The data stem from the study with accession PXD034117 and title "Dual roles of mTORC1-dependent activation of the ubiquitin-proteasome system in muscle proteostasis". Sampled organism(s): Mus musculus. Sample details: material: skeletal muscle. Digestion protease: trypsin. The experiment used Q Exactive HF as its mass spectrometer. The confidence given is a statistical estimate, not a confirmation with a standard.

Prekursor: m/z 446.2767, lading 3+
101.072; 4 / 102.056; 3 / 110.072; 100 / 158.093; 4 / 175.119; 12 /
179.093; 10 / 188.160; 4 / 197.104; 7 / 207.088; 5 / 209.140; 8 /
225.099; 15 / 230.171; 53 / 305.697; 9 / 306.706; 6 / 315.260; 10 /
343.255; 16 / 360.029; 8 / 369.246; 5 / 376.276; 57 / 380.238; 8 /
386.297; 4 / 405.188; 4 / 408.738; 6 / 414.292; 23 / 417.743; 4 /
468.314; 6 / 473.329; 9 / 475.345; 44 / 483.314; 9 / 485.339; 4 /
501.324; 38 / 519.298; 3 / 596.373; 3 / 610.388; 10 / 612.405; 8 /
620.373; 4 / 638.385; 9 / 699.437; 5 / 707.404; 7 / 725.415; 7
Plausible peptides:
1. (+229.16)-IASHSHVK(+229.16) (confidence 99%)
Modifications: a TMT 6/10/11-plex tag on the N-terminus and a TMT 6/10/11-plex tag on K8 | Chemical formula: C54[13C]8H103N15[15N]2O15 | Explained intensity: 81% | Cleavages seen: 7 of 7 | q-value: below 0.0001 | From protein: RuvB-like 1 (Ruvbl1, P60122) | Residues: 15-22 | Protein's organism: Mus musculus | Measured neutral mass: 1335.808 Da | Order taken from the database: none
Peak annotations: 110.072 Imm-H, 376.276 y1, 230.171 intact tag, 475.345 y2, 501.324 b3, 414.292 b2, 343.255 b1, 225.099 internal SH, 610.388 a4, 315.260 a1, 483.314 b3-H2O, 638.385 b4, 473.329 a3, 612.405 y3, 197.104 internal SH-CO, 707.404 b5-H2O, 725.415 b5, 306.706 y3++, 207.088 internal SH-H2O, 699.437 y4, 386.297 a2, 620.373 b4-H2O